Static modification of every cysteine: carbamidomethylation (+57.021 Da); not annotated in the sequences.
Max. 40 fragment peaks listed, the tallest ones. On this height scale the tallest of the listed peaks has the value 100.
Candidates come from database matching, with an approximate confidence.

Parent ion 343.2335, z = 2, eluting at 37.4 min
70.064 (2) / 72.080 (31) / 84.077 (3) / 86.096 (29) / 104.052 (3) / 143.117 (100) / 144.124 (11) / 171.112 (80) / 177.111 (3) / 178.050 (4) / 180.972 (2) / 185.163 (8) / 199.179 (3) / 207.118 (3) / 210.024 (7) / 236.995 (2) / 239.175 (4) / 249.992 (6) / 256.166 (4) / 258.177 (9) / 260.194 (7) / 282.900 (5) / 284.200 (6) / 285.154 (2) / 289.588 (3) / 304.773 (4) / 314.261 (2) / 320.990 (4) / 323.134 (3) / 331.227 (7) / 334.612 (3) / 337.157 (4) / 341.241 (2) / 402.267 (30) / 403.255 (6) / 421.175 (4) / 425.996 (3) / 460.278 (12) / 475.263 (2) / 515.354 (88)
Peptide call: AVIAALK
ID confidence: low
Other contenders: none found
Precursor neutral mass: 684.452 Da
Identified fragments:
260.194	y2
331.227	y3
402.267	y4
515.354	y5
258.177	y5^2+
171.112	b2
284.200	b3
143.117	a2
72.080	Imm-V
86.096	Imm-L/I

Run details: Organism(s): Haloferax mediterranei ATCC 33500. Sample details: strain: R-4 (ATCC 33500); material: membrane fraction (detergent micelles); genotype: wild type; treatment: anaerobic with 50 mM nitrate (denitrifying); time: 6 days anaerobic incubation; medium: 20% salt water with 0.5% yeast extract; extract: Triton X-100 solubilised membrane proteins; method: reversed-phase peptide LC, positive ESI QTOF, Auto MS/MS. Digestion was done with trypsin. Fragmentation used: CID.